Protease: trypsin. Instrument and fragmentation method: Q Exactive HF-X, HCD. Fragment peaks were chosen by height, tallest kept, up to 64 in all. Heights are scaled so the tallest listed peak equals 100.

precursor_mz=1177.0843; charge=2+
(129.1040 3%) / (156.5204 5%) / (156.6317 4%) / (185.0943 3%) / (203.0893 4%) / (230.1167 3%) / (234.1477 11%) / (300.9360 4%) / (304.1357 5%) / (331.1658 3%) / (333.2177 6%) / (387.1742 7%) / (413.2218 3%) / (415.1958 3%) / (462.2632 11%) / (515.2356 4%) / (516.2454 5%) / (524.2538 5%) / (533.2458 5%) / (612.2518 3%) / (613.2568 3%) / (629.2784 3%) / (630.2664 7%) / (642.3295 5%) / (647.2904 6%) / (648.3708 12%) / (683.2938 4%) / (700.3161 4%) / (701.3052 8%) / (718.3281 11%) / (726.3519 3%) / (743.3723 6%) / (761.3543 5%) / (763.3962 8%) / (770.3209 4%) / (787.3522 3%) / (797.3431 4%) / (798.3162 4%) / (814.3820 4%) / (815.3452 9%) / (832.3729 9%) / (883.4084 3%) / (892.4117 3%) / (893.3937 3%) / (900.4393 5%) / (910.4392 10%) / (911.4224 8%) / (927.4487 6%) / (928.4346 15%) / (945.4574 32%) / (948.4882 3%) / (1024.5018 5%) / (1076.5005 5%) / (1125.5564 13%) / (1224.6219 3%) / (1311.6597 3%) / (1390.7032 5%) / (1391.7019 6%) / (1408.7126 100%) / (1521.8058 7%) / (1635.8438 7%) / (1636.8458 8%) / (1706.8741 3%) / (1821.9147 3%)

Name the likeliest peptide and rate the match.
AMTTQNANIPSVTNFDSVEVSK
Reliability: high, 99%

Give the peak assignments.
[(1408.7126, "y13"), (945.4574, "b9"), (928.4346, "b9-17"), (1125.5564, "y10"), (648.3708, "y6"), (718.3281, "b7"), (462.2632, "y4"), (234.1477, "y2"), (832.3729, "b8"), (815.3452, "b8-17"), (701.3052, "b7-17"), (763.3962, "y7"), (1636.8458, "y15 M+1"), (630.2664, "b6-17"), (387.1742, "b4-18"), (1521.8058, "y14"), (1635.8438, "y15"), (647.2904, "b6"), (927.4487, "b9-18"), (333.2177, "y3"), (1391.7019, "y13-18 M+1"), (1024.5018, "y9"), (1390.7032, "y13-18"), (304.1357, "b3"), (533.2458, "b5"), (700.3161, "b7-18"), (515.2356, "b5-18"), (203.0893, "b2"), (413.2218, "int. NANI"), (1311.6597, "y12"), (1706.8741, "y16"), (230.1167, "int. TQ"), (629.2784, "b6-18"), (129.1040, "y1-18"), (185.0943, "int. PS"), (331.1658, "int. TTQ"), (415.1958, "int. TQNA"), (1224.6219, "y11")]

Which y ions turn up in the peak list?
y2, y3, y4, y6, y7, y9, y10, y11, y12, y13, y14, y15 and y16.